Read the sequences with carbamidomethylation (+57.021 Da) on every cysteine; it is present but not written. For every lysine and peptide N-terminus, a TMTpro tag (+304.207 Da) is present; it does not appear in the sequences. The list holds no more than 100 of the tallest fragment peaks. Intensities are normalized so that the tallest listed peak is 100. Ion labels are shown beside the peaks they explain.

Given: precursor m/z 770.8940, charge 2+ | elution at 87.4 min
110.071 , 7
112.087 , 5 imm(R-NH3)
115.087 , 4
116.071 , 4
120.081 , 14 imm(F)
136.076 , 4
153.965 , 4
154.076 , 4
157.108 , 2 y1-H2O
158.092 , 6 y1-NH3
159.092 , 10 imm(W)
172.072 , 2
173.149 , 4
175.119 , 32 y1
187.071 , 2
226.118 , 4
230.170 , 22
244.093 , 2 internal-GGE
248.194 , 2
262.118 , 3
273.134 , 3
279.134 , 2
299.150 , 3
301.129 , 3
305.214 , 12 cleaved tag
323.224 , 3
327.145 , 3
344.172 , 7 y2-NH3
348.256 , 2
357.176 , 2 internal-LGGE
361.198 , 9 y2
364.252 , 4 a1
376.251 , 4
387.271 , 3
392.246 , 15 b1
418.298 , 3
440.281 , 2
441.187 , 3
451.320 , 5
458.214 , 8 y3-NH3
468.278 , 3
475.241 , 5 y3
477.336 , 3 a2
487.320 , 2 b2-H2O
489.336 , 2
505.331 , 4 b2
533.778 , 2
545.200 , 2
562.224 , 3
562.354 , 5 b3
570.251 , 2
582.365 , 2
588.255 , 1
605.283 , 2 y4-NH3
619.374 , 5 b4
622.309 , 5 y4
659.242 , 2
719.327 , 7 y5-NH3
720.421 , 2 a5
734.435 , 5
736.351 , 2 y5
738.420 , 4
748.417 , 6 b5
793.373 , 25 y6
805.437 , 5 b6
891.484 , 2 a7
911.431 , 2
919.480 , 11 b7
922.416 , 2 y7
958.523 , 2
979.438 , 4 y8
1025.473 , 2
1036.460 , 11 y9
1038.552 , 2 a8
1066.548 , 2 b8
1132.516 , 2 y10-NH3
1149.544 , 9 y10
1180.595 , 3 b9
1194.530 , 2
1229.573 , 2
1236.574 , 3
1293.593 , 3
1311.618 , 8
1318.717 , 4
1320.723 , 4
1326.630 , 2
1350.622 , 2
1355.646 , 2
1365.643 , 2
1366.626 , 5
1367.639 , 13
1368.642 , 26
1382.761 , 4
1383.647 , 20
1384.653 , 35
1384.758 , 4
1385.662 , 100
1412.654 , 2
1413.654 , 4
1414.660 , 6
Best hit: SLGGEGNFNWR
Conf.: 0.99
Mods: only the fixed ones
Elemental formula: C62[13C]7H102N18[15N]2O20
Precursor mass error: -1.3 ppm
Intensity explained: 39%
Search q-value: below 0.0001
Protein: Dysferlin (DYSF, O75923)
Residues: 1860-1870
Precursor neutral mass: 1539.773 Da
Order not fixed by the main ion series: none

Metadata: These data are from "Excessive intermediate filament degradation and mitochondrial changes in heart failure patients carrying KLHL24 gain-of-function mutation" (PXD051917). Sample source (organism): Homo sapiens. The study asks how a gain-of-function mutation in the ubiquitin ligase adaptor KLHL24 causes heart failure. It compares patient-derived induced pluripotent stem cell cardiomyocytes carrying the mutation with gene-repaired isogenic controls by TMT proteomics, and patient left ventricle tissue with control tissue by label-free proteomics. For digestion, trypsin was used. Instrument: Orbitrap Exploris 480, HCD.